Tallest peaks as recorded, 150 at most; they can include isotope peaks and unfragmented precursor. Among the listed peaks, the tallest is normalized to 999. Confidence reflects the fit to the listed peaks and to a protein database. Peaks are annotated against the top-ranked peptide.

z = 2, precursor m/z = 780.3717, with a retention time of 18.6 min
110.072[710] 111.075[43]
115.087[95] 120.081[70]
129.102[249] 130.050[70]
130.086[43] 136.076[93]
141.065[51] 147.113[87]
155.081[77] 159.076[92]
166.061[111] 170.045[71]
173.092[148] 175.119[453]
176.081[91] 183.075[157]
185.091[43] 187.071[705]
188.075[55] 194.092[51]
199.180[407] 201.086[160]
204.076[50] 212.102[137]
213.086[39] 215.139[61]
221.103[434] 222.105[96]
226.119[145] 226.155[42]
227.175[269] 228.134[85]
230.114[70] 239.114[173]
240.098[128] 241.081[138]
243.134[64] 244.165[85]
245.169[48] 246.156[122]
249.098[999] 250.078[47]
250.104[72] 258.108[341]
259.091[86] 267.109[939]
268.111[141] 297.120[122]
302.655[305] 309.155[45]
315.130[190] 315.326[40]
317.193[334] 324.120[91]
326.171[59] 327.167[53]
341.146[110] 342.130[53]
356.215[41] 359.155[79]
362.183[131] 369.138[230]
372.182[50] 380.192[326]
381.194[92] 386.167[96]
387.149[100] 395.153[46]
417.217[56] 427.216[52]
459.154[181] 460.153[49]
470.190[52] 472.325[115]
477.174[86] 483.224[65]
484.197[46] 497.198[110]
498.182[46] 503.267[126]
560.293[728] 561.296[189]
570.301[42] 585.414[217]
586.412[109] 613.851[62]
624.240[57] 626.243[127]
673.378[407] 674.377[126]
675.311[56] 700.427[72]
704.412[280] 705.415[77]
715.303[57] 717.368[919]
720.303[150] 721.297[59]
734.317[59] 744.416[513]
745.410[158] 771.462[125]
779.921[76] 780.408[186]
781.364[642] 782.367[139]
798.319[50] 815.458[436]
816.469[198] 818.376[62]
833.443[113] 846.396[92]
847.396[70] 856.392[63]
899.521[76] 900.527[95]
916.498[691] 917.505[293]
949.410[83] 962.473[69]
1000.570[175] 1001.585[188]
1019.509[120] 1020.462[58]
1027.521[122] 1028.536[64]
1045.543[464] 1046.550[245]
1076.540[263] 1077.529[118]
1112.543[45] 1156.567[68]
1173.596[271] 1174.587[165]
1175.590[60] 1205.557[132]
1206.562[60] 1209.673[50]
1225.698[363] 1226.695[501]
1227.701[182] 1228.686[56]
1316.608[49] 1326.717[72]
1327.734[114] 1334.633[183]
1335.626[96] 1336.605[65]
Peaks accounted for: 175.119: y1+ | 246.156: y2+ | 317.193: y3+ | 503.267: y4+ | 560.293: y5+ | 673.378: y6+ | 744.416: y7+ | 815.458: y8+ | 916.498: y9+ | 1045.543: y10+ | 1173.596: y11+ | 201.086: b2+ | 258.108: b3+ | 387.149: b4+ | 1027.521: y10-H2O+ | 1156.567: y11-NH3+ | 183.075: b2-H2O+ | 240.098: b3-H2O+ | 369.138: b4-H2O+ | 497.198: b5-H2O+ | 498.182: b5-NH3+ | 626.243: b6-H2O+ | 798.319: b8-H2O+ | 173.092: a2+ | 230.114: a3+ | 359.155: a4+ | 297.120: int. GEQ-H2O | 315.130: int. GEQ | 386.167: int. AGEQ | 561.296: y5+ M+1 | 674.377: y6+ M+1 | 917.505: y9+ M+1 | 1046.550: y10+ M+1
What it could be:
* EAGEQETAALGWAAR: 0.90
Elemental formula: C66H102N20O24
Precursor mass error: -5.6 ppm
Intensity explained: 31%
Cleavages seen: 13 of 14

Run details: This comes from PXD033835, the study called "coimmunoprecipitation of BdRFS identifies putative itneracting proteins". Origin (species): Brachypodium distachyon. The study looks for proteins that interact with the Brachypodium distachyon Regulator of Stress and Flowering protein (BdRFS) in healthy leaf tissue. An N-terminally His-SUMO-tagged BdRFS, truncated by its first 45 residues to make it soluble, was used as bait for co-immunoprecipitation, and the eluted proteins were identified by LC-MS/MS. Recorded for this sample: material: leaf; health: healthy; extract: co-immunoprecipitation eluate, in-gel trypsin digest. The proteins had been digested by trypsin. Setup: Q Exactive HF, HCD.